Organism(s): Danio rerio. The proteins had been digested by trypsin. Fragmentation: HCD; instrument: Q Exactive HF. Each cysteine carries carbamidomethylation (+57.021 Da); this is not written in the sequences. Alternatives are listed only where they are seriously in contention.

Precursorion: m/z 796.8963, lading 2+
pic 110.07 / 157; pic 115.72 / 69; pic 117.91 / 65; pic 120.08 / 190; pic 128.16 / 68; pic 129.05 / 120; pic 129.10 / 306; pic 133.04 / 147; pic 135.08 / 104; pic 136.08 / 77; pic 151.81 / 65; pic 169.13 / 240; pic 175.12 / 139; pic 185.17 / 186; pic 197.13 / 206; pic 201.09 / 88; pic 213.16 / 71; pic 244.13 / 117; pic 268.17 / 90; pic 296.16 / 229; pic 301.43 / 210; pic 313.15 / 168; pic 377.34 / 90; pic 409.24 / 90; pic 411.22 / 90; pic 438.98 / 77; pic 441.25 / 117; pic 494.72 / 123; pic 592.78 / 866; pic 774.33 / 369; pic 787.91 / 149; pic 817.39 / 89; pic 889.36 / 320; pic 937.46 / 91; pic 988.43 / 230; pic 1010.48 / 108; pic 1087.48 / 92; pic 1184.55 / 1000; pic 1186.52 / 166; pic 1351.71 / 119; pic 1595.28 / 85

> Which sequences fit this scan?
[-17.0265]-QALLPVVDHNTCSR
Assignment confidence: very strong

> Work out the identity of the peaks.
110.07 Imm-H, 133.04 Imm-C(cam), 169.13 int(PV-CO), 175.12 y1, 197.13 int(PV), 268.17 a3, 296.16 b3, 409.24 b4, 411.22 int(PVVD), 494.72 y8²⁺, 592.78 y10²⁺, 774.33 y6, 889.36 y7, 988.43 y8, 1184.55 y10

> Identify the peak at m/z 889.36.
m/z: 889.36 | Ion: y7 | Description: the last 7 residues (DHNTCSR), charge 1+

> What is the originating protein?
pancreatic elastase (cela1.4, Q4QRH5), residues 176 to 189.